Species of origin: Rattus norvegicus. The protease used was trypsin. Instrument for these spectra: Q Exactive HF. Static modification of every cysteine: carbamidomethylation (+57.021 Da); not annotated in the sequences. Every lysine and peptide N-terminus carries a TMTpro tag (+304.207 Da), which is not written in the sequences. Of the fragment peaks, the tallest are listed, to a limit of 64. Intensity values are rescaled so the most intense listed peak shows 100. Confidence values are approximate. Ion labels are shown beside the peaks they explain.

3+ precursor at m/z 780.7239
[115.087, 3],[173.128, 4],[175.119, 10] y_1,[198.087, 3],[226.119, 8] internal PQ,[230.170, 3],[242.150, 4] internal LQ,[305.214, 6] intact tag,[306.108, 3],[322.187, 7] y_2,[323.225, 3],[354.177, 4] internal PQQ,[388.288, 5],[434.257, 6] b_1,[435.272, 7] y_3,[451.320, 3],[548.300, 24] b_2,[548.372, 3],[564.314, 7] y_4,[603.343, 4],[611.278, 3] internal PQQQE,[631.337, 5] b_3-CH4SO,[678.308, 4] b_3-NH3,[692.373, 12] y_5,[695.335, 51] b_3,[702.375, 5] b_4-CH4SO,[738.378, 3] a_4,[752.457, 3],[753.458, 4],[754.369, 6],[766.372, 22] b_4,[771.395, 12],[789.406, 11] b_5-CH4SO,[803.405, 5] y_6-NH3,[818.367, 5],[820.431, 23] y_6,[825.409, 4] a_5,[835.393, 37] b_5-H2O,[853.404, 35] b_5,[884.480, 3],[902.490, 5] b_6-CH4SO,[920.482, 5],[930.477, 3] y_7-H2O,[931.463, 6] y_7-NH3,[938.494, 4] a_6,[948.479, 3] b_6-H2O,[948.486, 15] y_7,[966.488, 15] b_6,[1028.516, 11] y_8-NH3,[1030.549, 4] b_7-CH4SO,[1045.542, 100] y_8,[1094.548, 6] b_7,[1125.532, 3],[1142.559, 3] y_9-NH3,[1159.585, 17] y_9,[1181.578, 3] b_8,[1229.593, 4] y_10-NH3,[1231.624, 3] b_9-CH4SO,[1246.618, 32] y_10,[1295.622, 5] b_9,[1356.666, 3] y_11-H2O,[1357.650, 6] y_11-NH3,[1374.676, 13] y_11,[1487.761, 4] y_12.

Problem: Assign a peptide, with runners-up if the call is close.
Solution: ENM(ox)ASLQSNPQQQELFR
Confidence: 0.99